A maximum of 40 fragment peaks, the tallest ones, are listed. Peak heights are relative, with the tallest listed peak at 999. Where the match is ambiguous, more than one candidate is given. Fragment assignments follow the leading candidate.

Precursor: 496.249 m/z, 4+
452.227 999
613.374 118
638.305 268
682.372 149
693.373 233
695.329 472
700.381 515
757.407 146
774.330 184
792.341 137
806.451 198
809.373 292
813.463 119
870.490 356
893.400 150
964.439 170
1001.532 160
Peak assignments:
452.227 → y3+
638.305 → y4+
695.329 → y5+
809.373 → y6+
700.381 → b6+
813.463 → b7+
870.490 → b8+
1001.532 → b9+
792.341 → y6-NH3+
893.400 → y7-NH3+
964.439 → y8-NH3+
682.372 → b6-H2O+
Proposed peptide: KHLYSAIGMATNGWYNR [0.99]
Molecular formula: C89H132N26O24S
Bonds covered: 8 of 16
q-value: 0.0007
From protein: PsbP domain-containing protein 3, chloroplastic (PPD3, Q9S720)
Protein's organism: Arabidopsis thaliana
Observed mass: 1980.967 Da
Stretches of unproven order: K1-A6, A10-T11, Y15-R17

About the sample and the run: Organism(s): Arabidopsis thaliana. Recorded for this sample: strain: Col-0; time: 2.5 weeks growth; medium: soil, 16 hour photoperiod. Digested with trypsin. Instrument | Q Exactive.